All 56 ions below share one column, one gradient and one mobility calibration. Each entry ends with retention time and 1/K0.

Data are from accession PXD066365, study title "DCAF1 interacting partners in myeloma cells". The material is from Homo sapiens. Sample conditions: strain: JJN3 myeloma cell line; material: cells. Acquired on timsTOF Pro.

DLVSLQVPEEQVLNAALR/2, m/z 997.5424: 107.6 min, 1/K0 1.150
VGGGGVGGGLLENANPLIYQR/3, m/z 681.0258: 92.5 min, 1/K0 0.911
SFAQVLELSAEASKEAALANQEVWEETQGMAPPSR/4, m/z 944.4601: 112.2 min, 1/K0 1.123
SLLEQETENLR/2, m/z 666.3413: 67.8 min, 1/K0 0.910
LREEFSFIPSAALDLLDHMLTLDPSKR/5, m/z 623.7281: 116.9 min, 1/K0 0.900
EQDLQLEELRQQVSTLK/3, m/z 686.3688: 85.3 min, 1/K0 0.930
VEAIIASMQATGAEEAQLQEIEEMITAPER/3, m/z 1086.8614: 115.1 min, 1/K0 1.099
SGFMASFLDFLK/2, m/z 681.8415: 113.3 min, 1/K0 0.983
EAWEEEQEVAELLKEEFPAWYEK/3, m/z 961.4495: 112.0 min, 1/K0 1.108
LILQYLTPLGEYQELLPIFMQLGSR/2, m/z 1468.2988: 118.9 min, 1/K0 1.457
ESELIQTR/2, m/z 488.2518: 38.2 min, 1/K0 0.807
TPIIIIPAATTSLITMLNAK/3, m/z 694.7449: 114.4 min, 1/K0 1.019
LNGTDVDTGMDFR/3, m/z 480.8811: 33.1 min, 1/K0 0.767
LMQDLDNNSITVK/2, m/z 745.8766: 65.1 min, 1/K0 1.011
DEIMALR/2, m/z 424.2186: 45.1 min, 1/K0 0.766
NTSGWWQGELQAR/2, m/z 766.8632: 76.2 min, 1/K0 0.980
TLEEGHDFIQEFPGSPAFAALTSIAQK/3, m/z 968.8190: 107.8 min, 1/K0 1.012
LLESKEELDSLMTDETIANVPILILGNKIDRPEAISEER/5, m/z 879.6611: 108.4 min, 1/K0 1.053
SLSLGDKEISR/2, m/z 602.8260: 44.9 min, 1/K0 0.933
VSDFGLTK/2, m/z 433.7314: 49.7 min, 1/K0 0.763
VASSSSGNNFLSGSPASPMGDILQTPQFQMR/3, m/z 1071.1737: 104.3 min, 1/K0 1.038
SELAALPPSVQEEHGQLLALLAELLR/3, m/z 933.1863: 117.3 min, 1/K0 1.021
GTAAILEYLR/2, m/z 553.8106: 87.4 min, 1/K0 0.875
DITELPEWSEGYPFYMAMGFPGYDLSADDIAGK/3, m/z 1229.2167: 118.2 min, 1/K0 1.128
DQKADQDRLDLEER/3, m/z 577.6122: 41.1 min, 1/K0 0.830
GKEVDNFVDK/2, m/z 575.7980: 35.6 min, 1/K0 0.869
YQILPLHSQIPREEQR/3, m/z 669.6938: 62.0 min, 1/K0 0.879
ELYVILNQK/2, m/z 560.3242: 68.4 min, 1/K0 0.883
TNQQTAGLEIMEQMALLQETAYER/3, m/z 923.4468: 109.1 min, 1/K0 1.090
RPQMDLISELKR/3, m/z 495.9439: 60.9 min, 1/K0 0.789
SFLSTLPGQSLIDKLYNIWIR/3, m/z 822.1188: 117.4 min, 1/K0 0.949
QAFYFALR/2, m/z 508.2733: 81.5 min, 1/K0 0.832
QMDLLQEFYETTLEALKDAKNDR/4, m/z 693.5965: 113.6 min, 1/K0 0.940
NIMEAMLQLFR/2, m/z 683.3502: 115.4 min, 1/K0 0.950
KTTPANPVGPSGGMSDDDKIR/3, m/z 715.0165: 43.3 min, 1/K0 0.883
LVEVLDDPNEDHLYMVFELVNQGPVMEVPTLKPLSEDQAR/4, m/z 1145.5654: 112.7 min, 1/K0 1.167
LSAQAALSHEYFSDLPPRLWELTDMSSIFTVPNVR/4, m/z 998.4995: 112.9 min, 1/K0 1.156
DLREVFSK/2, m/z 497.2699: 54.4 min, 1/K0 0.811
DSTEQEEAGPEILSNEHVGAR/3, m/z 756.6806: 105.8 min, 1/K0 0.921
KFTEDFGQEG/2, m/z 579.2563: 50.2 min, 1/K0 0.861
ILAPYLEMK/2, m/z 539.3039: 77.9 min, 1/K0 0.882
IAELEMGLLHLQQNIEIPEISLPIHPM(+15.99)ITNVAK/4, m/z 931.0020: 110.5 min, 1/K0 1.089
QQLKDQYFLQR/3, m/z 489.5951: 52.8 min, 1/K0 0.811
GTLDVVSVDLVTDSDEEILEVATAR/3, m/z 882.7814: 114.0 min, 1/K0 1.073
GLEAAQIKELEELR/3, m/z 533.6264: 80.9 min, 1/K0 0.775
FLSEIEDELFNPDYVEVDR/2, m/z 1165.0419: 108.7 min, 1/K0 1.235
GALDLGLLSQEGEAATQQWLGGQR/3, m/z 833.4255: 109.2 min, 1/K0 1.059
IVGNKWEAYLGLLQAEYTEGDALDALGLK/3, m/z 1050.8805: 113.1 min, 1/K0 1.108
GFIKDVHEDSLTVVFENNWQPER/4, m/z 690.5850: 93.8 min, 1/K0 0.935
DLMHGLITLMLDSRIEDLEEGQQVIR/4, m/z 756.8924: 114.9 min, 1/K0 0.985
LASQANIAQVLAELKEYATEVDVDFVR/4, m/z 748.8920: 117.5 min, 1/K0 0.961
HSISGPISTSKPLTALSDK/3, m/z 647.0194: 57.9 min, 1/K0 0.849
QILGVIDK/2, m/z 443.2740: 57.8 min, 1/K0 0.792
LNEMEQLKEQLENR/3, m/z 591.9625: 76.1 min, 1/K0 0.822
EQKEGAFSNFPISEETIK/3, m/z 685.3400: 78.4 min, 1/K0 0.857
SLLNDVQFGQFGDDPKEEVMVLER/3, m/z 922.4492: 101.9 min, 1/K0 1.004